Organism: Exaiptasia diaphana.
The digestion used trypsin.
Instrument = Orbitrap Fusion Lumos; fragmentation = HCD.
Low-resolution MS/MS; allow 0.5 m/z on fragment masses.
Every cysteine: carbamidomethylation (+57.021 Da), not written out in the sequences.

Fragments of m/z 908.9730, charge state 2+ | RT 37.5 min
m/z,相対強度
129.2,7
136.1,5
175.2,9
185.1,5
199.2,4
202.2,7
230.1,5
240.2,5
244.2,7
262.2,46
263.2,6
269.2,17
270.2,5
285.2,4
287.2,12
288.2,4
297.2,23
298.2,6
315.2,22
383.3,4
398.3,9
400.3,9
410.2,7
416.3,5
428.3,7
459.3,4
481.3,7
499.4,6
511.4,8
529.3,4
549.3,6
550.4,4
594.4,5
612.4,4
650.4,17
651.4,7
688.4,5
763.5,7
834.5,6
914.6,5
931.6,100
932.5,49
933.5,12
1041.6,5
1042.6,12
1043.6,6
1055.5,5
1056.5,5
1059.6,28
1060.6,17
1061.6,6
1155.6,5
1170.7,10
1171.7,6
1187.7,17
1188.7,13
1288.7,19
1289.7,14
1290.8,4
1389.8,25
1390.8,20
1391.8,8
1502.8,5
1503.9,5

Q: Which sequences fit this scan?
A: GGSIITTQQPAITTADSR
Probability: 99%

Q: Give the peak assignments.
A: y1 at 175.2; y2 at 262.2; y5 at 549.3; y6 at 650.4; y7 at 763.5; y8 at 834.5; y9 at 931.6; y10 at 1059.6; y11 at 1187.7; y11++ at 594.4; y12 at 1288.7; y13 at 1389.8; y14 at 1502.8; b3 at 202.2; b4 at 315.2; b5 at 428.3; b6 at 529.3; y2-H2O at 244.2; y9-NH3 at 914.6; y10-H2O at 1041.6; y10-NH3 at 1042.6; y11-NH3 at 1170.7; b3-NH3 at 185.1; b4-H2O at 297.2; b5-H2O at 410.2; b6-H2O at 511.4; b7-H2O at 612.4; a4 at 287.2; a5 at 400.3; y6 isotope at 651.4; y9 isotope at 932.5; y10-NH3 isotope at 1043.6; y10 isotope at 1060.6; y11-NH3 isotope at 1171.7; y11 isotope at 1188.7; y12 isotope at 1289.7; y13 isotope at 1390.8; y14 isotope at 1503.9